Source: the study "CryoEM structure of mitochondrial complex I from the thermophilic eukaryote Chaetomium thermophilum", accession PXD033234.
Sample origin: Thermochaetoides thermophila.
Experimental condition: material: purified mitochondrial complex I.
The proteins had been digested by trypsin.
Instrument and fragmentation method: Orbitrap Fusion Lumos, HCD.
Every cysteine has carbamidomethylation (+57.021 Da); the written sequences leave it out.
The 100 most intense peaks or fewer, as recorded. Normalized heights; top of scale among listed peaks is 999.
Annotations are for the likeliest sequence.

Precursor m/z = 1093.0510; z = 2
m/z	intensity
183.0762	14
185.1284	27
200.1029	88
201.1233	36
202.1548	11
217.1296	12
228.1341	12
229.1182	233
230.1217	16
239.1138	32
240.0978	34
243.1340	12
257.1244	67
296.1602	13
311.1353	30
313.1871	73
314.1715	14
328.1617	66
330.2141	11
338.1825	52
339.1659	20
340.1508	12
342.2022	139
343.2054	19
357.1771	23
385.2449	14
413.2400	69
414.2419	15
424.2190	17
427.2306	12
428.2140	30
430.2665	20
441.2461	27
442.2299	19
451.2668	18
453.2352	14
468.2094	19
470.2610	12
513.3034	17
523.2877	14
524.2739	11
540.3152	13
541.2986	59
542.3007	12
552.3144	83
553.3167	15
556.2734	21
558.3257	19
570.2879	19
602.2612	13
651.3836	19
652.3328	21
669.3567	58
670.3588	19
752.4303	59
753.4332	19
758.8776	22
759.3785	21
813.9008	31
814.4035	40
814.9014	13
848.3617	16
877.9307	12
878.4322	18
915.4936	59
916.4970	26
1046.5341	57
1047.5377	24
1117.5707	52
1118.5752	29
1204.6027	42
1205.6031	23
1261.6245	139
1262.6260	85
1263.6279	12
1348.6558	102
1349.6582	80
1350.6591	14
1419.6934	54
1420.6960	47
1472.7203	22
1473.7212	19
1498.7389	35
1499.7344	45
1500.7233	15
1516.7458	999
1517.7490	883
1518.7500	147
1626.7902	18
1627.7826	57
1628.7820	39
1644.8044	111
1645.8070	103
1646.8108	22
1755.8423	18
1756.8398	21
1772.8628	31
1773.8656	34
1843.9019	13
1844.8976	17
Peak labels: 1516.7458 [y14] | 1517.7490 [y14 isotope] | 229.1182 [b2] | 1518.7500 [y14 2nd isotope] | 342.2022 [b3] | 1261.6245 [y11] | 1644.8044 [y15] | 1645.8070 [y15 isotope] | 1348.6558 [y12] | 200.1029 [int(AQ)] | 1262.6260 [y11 isotope] | 552.3144 [y4] | 1349.6582 [y12 isotope] | 313.1871 [int(IAQ)] | 413.2400 [b4] | 257.1244 [int(QQ)] | 328.1617 [int(AQQ)] | 752.4303 [y6] | 541.2986 [b5] | 915.4936 [y7] | 669.3567 [b6] | 1627.7826 [y15-NH3] | 1046.5341 [y8] | 1419.6934 [y13] | 1117.5707 [y9] | 338.1825 [y2] | 1420.6960 [y13 isotope] | 1499.7344 [y14-H2O isotope] | 1204.6027 [y10] | 814.4035 [y15-H2O++ isotope] | 1628.7820 [y15-NH3 isotope] | 201.1233 [a2] | 1498.7389 [y14-H2O] | 1773.8656 [y16 isotope] | 813.9008 [y15-H2O++] | 1772.8628 [y16] | 1118.5752 [y9 isotope] | 185.1284 [int(IA)] | 441.2461 [int(IAQQ)] | 916.4970 [y7 isotope] | 1047.5377 [y8 isotope] | 1205.6031 [y10 isotope] | 1646.8108 [y15 2nd isotope] | 758.8776 [y14++] | 1756.8398 [y16-NH3 isotope] | 759.3785 [y14++ isotope] | 652.3328 [b6-NH3] | 442.2299 [int(EIAQ)] | 343.2054 [b3 isotope] | 670.3588 [b6 isotope] | 651.3836 [y5] | 753.4332 [y6 isotope] | 1755.8423 [y16-NH3] | 878.4322 [y16-H2O++ isotope] | 451.2668 [y3] | 1626.7902 [y15-H2O] | 513.3034 [a5] | 1844.8976 [y17 isotope] | 230.1217 [b2 isotope] | 414.2419 [b4 isotope] | 553.3167 [y4 isotope] | 385.2449 [a4] | 314.1715 [int(EIA)] | 523.2877 [b5-H2O] | 1350.6591 [y12 2nd isotope] | 1843.9019 [y17] | 296.1602 [int(EIA-H2O)] | 814.9014 [y15-H2O++ 2nd isotope] | 542.3007 [b5 isotope] | 1263.6279 [y11 2nd isotope] | 243.1340 [int(EI)] | 877.9307 [y16-H2O++] | 524.2739 [b5-NH3]
Assignment: VEIAQQPASGSAMYTVTIYR 99%
Mods: none | Formula: C96H153N25O31S | Precursor mass error: -0.5 ppm | Intensity explained: 91% | Bond coverage: 17 of 19 | Source protein: Acetyl-CoA hydrolase (CTHT_0015140, G0S1X1) | Observed mass: 2184.087 Da | Stretches of unproven order: V1-E2, Y19-R20